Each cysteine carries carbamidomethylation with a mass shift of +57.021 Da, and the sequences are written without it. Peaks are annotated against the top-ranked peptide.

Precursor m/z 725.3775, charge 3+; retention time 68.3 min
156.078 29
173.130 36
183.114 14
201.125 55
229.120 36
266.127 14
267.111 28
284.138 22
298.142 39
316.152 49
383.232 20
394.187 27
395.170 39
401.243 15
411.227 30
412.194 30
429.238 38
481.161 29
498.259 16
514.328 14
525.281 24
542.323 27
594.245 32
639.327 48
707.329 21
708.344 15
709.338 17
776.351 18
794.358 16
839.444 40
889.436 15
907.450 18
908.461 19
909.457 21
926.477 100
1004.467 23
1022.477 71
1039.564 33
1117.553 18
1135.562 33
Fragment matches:
mz,ion
156.078,y1
201.125,a2
229.120,b2
266.127,y2-H2O
267.111,y2-NH3
284.138,y2
298.142,b3-H2O
316.152,b3
394.187,y3-H2O
395.170,y3-NH3
401.243,a4
411.227,b4-H2O
412.194,y3
429.238,b4
481.161,int SDYD
514.328,a5
525.281,y4
542.323,b5
639.327,y5
708.344,y6-H2O
709.338,y6-NH3
839.444,y7
889.436,b8-H2O
907.450,b8
908.461,y8-H2O
909.457,y8-NH3
926.477,y8
1004.467,b9-H2O
1022.477,b9
1039.564,y9
1117.553,b10-H2O
1135.562,b10
Proposed sequence: LDSLLSDYDILSLSNIQQH
Probability: 0.99
Modified residues: none | Monoisotopic mass: 2173.0903 Da | Intensity explained: 85% | Cleavages seen: 14 of 18

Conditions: The origin of the sample is Homo sapiens. Note that fragmentation was by HCD.